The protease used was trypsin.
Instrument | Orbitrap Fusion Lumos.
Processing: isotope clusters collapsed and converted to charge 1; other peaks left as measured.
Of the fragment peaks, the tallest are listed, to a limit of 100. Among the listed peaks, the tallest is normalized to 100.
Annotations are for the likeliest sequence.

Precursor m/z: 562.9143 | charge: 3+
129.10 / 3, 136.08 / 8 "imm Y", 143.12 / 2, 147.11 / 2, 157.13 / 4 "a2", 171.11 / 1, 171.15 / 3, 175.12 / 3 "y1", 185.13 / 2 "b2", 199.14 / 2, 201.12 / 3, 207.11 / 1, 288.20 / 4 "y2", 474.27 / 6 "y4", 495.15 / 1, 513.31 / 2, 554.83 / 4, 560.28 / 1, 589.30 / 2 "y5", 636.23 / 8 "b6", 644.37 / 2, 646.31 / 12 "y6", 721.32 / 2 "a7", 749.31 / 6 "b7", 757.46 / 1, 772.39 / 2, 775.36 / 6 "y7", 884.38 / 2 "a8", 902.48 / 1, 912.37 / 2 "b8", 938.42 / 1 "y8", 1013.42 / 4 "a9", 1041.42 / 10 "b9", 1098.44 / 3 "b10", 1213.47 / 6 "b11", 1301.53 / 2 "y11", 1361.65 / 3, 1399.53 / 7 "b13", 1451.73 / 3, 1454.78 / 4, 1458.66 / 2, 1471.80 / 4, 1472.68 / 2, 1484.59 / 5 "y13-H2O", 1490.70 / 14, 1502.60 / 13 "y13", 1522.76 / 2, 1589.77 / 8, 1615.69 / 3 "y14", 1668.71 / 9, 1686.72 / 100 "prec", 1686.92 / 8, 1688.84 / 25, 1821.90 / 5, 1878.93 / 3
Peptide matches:
1. ALSNPDLYEGDGELR, carrying a calcium ion in place of two protons (+37.947 Da) at an undetermined site [probable, 90%]